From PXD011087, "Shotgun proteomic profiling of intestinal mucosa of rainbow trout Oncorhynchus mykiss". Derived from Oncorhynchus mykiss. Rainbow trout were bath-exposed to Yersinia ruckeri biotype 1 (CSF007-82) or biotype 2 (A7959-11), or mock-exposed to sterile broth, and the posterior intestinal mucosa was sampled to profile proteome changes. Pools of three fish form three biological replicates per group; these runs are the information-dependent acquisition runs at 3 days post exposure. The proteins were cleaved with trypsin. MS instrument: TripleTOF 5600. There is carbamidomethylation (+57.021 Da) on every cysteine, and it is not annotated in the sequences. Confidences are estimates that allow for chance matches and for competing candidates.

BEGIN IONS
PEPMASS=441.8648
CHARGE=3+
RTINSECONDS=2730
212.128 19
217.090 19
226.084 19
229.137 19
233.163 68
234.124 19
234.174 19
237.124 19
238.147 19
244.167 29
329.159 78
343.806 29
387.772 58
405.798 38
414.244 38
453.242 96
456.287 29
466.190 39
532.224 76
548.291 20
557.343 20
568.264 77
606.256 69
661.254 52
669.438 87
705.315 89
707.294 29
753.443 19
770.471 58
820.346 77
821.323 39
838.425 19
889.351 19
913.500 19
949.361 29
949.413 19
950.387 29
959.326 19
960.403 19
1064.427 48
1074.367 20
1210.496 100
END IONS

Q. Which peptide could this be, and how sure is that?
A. IFNEDHDMFR
Conf.: high, 98%

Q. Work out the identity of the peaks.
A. 568.264 y4; 705.315 y5; 820.346 y6; 532.224 y8++; 1210.496 y9; 466.190 y7-H2O++; 233.163 a2

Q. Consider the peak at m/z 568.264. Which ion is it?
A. m/z 568.264 is y4: the last 4 residues (DMFR), charge 1+.

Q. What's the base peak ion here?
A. The peak at m/z 1210.496 is assigned to y9, which represents the last 9 residues (FNEDHDMFR), charge 1+.

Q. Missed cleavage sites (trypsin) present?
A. Missed sites: 0.